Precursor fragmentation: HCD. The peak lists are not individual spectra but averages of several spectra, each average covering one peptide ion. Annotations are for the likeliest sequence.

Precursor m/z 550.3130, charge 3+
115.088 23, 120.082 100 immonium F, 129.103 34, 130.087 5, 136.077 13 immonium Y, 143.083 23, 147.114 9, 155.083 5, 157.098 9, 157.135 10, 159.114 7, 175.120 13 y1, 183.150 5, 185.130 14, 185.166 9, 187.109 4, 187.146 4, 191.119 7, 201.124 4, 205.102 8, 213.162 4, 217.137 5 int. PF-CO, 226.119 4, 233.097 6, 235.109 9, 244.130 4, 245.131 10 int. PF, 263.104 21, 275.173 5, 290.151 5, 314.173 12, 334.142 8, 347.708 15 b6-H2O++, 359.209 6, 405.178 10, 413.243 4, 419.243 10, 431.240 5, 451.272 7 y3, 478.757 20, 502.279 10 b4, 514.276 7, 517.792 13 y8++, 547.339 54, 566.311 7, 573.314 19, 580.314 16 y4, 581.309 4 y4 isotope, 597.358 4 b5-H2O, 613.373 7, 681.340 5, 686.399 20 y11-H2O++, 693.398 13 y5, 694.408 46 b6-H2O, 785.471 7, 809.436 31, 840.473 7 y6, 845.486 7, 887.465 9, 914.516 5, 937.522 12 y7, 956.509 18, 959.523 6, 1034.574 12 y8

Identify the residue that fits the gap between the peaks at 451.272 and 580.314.
The gap equals 129.042 and corresponds to glutamate (E), which has a residue mass of 129.043.

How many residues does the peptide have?
A total of 13 residues.

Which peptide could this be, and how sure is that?
MKNKLPPFIEIYR
Est. probability: 0.99